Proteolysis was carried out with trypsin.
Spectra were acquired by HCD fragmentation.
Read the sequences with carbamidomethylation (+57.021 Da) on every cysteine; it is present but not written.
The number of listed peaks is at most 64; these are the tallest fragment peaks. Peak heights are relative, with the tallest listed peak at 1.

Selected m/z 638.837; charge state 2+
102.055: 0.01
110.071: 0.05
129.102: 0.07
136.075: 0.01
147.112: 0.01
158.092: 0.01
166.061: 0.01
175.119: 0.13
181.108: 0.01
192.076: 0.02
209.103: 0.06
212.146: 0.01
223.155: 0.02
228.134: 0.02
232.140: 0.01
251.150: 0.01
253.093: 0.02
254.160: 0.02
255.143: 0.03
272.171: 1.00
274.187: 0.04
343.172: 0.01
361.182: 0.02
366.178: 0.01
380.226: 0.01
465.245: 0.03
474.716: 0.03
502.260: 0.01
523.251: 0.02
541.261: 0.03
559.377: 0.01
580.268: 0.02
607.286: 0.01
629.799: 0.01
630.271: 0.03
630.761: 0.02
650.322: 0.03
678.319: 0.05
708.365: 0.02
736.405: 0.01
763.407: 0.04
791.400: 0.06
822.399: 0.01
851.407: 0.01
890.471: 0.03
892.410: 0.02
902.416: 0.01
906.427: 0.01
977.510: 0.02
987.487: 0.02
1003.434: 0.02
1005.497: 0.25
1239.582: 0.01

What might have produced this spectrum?
(pyro)-QSVKDHIVDPR - secure

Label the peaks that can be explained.
175.119 [y(1)]; 272.171 [y(2)]; 736.405 [y(6)]; 541.261 [b(5)]; 678.319 [b(6)]; 791.400 [b(7)]; 890.471 [b(8)]; 1005.497 [b(9)]; 158.092 [y(1)-17]; 254.160 [y(2)-18]; 255.143 [y(2)-17]; 523.251 [b(5)-18]; 987.487 [b(9)-18]; 650.322 [a(6)]; 763.407 [a(7)]; 977.510 [a(9)]; 223.155 [internal HI-28]; 251.150 [internal HI]; 253.093 [internal DH]; 366.178 [internal DHI]; 465.245 [internal DHIV]; 110.071 [Imm-H]

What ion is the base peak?
Ion y(2) is the peak at m/z 272.171: the last 2 residues (PR), charge 1+.

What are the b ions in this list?
b5, b6, b7, b8 and b9.

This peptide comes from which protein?
Neurofascin (Nfasc, Q810U3, Mus musculus), residues 46 to 56 (not unique: other genes encoding it, 1).

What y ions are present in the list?
y1, y2 and y6.